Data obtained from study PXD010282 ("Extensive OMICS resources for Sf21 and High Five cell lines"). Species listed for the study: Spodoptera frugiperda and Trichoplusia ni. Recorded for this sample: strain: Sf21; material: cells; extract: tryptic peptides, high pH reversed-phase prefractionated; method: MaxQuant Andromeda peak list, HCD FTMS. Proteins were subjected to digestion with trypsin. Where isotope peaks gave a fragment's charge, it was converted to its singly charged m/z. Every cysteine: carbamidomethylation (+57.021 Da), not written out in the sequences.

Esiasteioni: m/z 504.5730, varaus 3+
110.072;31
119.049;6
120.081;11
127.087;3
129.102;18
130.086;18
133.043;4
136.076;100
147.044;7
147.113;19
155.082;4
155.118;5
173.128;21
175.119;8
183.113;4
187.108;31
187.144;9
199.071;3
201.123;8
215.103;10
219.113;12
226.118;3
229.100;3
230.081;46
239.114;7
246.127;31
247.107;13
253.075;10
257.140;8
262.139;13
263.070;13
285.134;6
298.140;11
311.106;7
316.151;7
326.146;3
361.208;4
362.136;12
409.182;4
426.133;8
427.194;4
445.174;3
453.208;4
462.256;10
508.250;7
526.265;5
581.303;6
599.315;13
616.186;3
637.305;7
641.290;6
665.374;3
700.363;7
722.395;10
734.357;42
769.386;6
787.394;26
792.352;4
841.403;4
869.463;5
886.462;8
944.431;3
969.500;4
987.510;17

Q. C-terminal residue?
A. Lysine, symbol K.

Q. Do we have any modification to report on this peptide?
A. Yes, namely oxidation on M2.

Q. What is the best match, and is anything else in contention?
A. YM[+15.9949]DVTVSTHTVDK - 99%

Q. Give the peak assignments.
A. 110.07 (imm. H) | 129.10 (y1-H2O) | 130.09 (y1-NH3) | 136.08 (imm. Y) | 147.11 (y1) | 247.11 (b2-CH4SO) | 262.14 (y2) | 298.14 (internal DVT-H2O) | 311.11 (b2) | 316.15 (internal DVT) | 326.15 (internal STH) | 361.21 (y3) | 362.14 (b3-CH4SO) | 426.13 (b3) | 427.19 (internal STHT) | 453.21 (internal HTVD) | 462.26 (y4) | 581.30 (y5-H2O) | 599.32 (y5) | 700.36 (y6) | 769.39 (y7-H2O) | 787.39 (y7) | 886.46 (y8) | 969.50 (y9-H2O) | 987.51 (y9)

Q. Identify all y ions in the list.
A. y1, y2, y3, y4, y5, y6, y7, y8 and y9.

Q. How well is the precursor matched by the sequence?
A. Theoretical m/z = 504.5731, thus error = -0.1 ppm.